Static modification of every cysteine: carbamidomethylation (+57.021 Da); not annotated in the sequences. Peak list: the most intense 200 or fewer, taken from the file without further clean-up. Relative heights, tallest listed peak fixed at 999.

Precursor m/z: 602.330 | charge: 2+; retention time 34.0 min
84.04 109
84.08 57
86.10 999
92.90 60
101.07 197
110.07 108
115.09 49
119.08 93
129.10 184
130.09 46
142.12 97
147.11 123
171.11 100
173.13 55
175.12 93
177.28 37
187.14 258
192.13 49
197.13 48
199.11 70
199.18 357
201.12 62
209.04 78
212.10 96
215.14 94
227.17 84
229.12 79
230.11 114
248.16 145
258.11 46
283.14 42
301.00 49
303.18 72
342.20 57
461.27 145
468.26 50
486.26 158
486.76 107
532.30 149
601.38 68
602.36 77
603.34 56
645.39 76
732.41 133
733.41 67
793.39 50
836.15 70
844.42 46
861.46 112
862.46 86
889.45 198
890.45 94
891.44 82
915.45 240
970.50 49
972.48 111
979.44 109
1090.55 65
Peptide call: ITQESLANVTK (almost certain)
PTMs: none
Chemical formula: C51H90N14O19
Explained intensity: 58%
Backbone bonds with an ion: 9 of 10
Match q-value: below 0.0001
Protein's organism: Nitrospira moscoviensis
Neutral mass: 1202.645 Da
Marked peaks:
86.10	immonium L/I
187.14	a2
101.07	immonium Q
129.10	y1-H2O
486.26	y9-H2O(2+)
532.30	y5
248.16	y2
461.27	y4
732.41	y7
147.11	y1
230.11	int(TQ)
861.46	y8
972.48	y9-NH3
84.04	immonium E-H2O
486.76	y9-H2O(2+) M+1
212.10	int(TQ-H2O)
215.14	b2
862.46	y8 M+1
645.39	y6
733.41	y7 M+1
1090.55	y10
201.12	int(SL)
84.08	immonium K-NH3
173.13	int(SL-CO)
197.13	b2-H2O
130.09	y1-NH3
258.11	int(QE)

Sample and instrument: Sample species: Nitrospira moscoviensis. The sample: run type: fraction series; strain: M-1; genome: NZ_CP011801.1; material: cells; medium: NOB mineral salts medium with nitrite; setting: membrane bioreactor, steady state; extract: soluble protein fraction, high pH reversed-phase fractionated; fraction: high pH fraction 8. Proteolytic enzyme: trypsin. Acquired on Q Exactive.